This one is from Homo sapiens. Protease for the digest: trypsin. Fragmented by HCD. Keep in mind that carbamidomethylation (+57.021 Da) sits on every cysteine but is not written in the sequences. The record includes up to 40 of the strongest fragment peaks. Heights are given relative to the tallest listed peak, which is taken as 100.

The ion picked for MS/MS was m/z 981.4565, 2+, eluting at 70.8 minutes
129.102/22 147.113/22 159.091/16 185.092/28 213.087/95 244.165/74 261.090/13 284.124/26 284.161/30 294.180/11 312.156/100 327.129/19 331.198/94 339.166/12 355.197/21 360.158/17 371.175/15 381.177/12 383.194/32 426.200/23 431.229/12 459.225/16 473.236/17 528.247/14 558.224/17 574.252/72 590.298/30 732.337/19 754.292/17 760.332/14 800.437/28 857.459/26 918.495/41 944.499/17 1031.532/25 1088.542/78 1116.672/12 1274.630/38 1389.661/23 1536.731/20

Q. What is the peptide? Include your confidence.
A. [Carbamyl]-APDVFDWGSSGPLCVSPK
Estimated probability: 99%
Competing matches: none

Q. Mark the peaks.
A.
129.10 → y1-H2O
147.11 → y1
159.09 → Imm-W
185.09 → int SP
213.09 → int PD
244.17 → y2
284.16 → int VSP
312.16 → int PDV
327.13 → b3
331.20 → y3
355.20 → int SGPL
371.18 → int PLC
426.20 → b4
459.23 → int PDVF
574.25 → int PDVFD
590.30 → y5
760.33 → int PDVFDW
800.44 → y7
857.46 → y8
944.50 → y9
1031.53 → y10
1088.54 → y11
1274.63 → y12
1389.66 → y13
1536.73 → y14

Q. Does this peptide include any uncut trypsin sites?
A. No, none.

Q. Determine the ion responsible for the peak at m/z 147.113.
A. m/z 147.113 represents y1, namely the last residue (K), charge 1+.

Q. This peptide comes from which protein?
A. Complement component C1q receptor (CD93, Q9NPY3), residues 244 to 261.

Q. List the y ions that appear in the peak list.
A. y1, y2, y3, y5, y7, y8, y9, y10, y11, y12, y13 and y14.